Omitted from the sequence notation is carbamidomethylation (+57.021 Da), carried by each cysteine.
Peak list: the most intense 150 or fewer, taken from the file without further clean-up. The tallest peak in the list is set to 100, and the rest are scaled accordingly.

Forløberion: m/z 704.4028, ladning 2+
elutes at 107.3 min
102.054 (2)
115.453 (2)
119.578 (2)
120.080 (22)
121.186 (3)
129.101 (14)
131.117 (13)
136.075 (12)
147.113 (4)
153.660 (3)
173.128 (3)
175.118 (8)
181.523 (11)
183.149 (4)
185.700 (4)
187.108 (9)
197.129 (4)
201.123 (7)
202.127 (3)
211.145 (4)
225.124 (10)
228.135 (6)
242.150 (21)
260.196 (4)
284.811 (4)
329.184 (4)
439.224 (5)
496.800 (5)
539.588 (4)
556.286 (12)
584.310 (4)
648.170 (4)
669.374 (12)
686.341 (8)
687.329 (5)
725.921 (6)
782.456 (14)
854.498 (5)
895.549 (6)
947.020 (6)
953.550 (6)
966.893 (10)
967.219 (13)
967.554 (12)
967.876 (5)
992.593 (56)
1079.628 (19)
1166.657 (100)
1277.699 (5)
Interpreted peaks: y1 +R (175.118), y4 +SFF (556.286), y5 +L (669.374), y6 +L (782.456), y7 +L (895.549), y8 +P (992.593), y8++ (496.800), y9 +S (1079.628), y10 +S (1166.657), b2 +LQ (242.150), b3 +S (329.184), y11-NH3 (1277.699), b2-NH3 (225.124), int. LS-CO (173.128), int. PL-CO (183.149), int. LS (201.123), int. PL (211.145), immonium F (120.080)
ID: LQSSPLLLSFFR, confident
Mass error: -0.8 ppm
Backbone bonds with an ion: 8 of 11
Protein match: Uncharacterized protein (TGME49_251890, S8EPF8)
Residues: 918-929

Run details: Source organism: Toxoplasma gondii ME49. The sample: strain: ME49; extract: in-gel tryptic digest. Proteolytic enzyme: trypsin. Note that the instrument was Orbitrap Eclipse.